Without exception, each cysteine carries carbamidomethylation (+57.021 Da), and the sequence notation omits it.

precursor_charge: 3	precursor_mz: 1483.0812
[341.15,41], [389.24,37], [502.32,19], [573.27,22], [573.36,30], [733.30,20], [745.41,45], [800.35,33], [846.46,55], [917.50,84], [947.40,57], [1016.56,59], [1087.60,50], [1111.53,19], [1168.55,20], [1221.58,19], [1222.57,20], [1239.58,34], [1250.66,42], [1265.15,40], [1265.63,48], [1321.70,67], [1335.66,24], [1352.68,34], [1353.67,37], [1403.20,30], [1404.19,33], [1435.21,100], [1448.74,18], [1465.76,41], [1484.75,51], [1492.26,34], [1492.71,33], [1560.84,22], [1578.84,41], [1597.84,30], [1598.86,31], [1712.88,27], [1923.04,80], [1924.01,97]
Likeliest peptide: QLQGYCASLFAILLPQDPSFQM(ox)PLDLYAYAVATGDALLEK (prob. 99%)
Modifications: oxidation on M22
Monoisotopic mass: 4446.2167 Da
Mass error: +1.1 ppm
Explained intensity: 74%
Protein: Galectin-3-binding protein (LGALS3BP, Q08380)
Species: Homo sapiens
Precursor neutral mass: 4446.222 Da
Fragment matches: 341.15 internal-PQD, 389.24 y3, 502.32 y4, 573.27 b5-NH3, 573.36 y5, 733.30 b6-NH3, 745.41 y7, 846.46 y8, 917.50 y9, 1016.56 y10, 1087.60 y11, 1168.55 b10, 1221.58 b11-H2O, 1222.57 b11-NH3, 1239.58 b11, 1250.66 y12, 1265.15 y23 2+, 1321.70 y13, 1335.66 b12-NH3, 1352.68 b12, 1403.20 y26-CH4SO 2+, 1435.21 y26 2+, 1448.74 b13-NH3, 1465.76 b13, 1484.75 y14, 1560.84 b14-H2O, 1578.84 b14, 1597.84 y15, 1712.88 y16, 1923.04 y18

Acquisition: Taxonomy: Homo sapiens. Sample details: strain: OVCAR5; material: exosomes from cell culture; health: epithelial ovarian cancer; method: Q Exactive LC-MS/MS. Digestion was done with trypsin. How were the ions fragmented? By HCD.